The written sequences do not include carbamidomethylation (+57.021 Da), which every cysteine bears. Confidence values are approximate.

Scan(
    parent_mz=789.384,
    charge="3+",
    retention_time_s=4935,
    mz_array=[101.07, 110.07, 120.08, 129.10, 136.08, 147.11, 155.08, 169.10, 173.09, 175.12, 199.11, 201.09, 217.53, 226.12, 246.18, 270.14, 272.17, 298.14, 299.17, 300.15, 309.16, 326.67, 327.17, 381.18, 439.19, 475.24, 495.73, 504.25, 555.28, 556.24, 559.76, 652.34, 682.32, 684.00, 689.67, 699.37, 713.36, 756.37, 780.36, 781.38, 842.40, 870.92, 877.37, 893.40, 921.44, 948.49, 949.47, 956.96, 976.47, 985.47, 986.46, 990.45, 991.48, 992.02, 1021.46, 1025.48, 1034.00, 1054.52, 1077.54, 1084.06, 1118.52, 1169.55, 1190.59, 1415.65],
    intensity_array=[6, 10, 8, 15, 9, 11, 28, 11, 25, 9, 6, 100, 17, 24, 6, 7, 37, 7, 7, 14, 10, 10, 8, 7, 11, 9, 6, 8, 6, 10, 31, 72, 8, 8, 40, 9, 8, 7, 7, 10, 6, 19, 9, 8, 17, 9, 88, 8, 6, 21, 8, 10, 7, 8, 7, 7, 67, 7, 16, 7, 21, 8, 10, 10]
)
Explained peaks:
175.12 y1
272.17 y2
555.28 y5
652.34 y6
326.67 y6++
781.38 y7
949.47 y9
475.24 y9++
1077.54 y10
756.37 y14++
842.40 y16++
870.92 y17++
921.44 y18++
956.96 y19++
985.47 y20++
1034.00 y21++
689.67 y21+++
201.09 b2
300.15 b3
976.47 y20-H2O++
1025.48 y21-NH3++
1021.46 b12-H2O
173.09 a2
155.08 internal PG
169.10 internal PA
226.12 internal QP
298.14 internal PAE
327.17 internal PGAT
101.07 imm. Q
110.07 imm. H
Best candidate: AEVPGATGGDSPHLQPAEPPGEPR (confidence 0.99)
Modifications: none
Protein match: Myelin expression factor 2 (MYEF2, Q9P2K5)
Residues: 7-30
Taxon: Homo sapiens
Measured neutral mass: 2365.130 Da

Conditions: Biological source: Homo sapiens. Conditions of this sample: material: brain tissue; clinical group: idiopathic Parkinson's disease. Proteins were proteolysed with trypsin. Precursors were fragmented using HCD; instrument: Q Exactive HF.